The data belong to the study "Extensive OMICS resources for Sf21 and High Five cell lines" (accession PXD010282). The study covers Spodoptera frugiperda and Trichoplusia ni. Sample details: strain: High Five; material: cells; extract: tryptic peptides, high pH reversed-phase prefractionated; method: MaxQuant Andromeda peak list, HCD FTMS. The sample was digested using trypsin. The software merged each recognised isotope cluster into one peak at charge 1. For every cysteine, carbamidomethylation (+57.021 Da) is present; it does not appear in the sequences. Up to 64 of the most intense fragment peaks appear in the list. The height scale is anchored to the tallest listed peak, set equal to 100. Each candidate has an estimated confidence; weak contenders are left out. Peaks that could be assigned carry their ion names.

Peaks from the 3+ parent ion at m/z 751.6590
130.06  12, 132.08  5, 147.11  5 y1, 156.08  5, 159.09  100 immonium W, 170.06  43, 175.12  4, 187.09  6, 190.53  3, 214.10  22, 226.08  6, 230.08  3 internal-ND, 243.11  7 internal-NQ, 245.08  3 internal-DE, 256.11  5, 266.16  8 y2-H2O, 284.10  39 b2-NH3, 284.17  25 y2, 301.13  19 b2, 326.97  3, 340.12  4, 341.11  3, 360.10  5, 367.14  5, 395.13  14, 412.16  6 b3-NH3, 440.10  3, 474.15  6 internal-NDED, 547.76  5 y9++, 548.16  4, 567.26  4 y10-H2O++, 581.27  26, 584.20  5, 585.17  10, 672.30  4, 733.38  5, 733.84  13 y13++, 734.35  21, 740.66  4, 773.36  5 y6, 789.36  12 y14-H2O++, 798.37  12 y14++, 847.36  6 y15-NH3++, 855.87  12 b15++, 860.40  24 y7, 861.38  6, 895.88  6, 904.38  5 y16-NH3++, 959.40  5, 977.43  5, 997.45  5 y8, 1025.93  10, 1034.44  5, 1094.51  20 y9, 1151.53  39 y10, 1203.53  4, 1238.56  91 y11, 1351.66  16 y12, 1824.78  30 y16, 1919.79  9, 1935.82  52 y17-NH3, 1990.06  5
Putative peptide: WNQNDEDISGPHSTEQMHK
Confidence in the match: 0.99
Modified residues: none; Elemental formula: C93H137N29O35S; Mass error: -0.0 ppm; Matched intensity: 67%; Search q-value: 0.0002; From protein: CD2 antigen cytoplasmic tail-binding protein 2 homolog (LOC113496514, A0A7E5VT85); Protein positions: 277-295; Precursor neutral mass: 2251.955 Da